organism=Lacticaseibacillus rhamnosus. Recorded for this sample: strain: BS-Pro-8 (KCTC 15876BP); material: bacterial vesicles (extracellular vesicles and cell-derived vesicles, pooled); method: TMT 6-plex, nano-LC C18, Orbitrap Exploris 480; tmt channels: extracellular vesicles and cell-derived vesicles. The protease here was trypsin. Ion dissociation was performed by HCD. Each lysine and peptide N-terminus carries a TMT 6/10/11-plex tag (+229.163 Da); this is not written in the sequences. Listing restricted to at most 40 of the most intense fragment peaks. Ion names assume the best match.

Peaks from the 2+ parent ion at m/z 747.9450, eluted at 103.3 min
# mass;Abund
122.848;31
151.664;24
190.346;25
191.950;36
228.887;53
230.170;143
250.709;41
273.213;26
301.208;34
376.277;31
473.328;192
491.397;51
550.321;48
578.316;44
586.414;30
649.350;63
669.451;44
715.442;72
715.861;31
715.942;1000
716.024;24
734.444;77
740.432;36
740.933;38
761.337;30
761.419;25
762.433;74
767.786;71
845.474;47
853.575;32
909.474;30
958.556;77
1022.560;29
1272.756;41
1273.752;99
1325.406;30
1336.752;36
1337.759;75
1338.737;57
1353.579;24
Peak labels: 715.94 precursor-CH4SO++, 473.33 y2, 230.17 whole tag, 958.56 b8-CH4SO, 734.44 a6, 762.43 b6, 715.44 y4-H2O, 649.35 b5, 550.32 a4, 845.47 b7-CH4SO, 578.32 b4, 669.45 y4-CH4SO, 301.21 b1, 853.58 y6-CH4SO, 376.28 y1, 586.41 y3, 909.47 b7, 1022.56 b8, 273.21 a1
Shortlist:
1. AGGYAIM(ox)LPK 99%
Elemental formula: C63[13C]8H117N13[15N]2O17S; Calculated mass: 1493.8682 Da; Precursor mass error: +4.9 ppm; Intensity explained: 70%; Bonds covered: 7 of 9; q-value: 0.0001; From protein: ATP-dependent zinc metalloprotease FtsH (ftsH, A0A179XEP5); Position in protein: 479-488; Stretches of unproven order: G2-Y4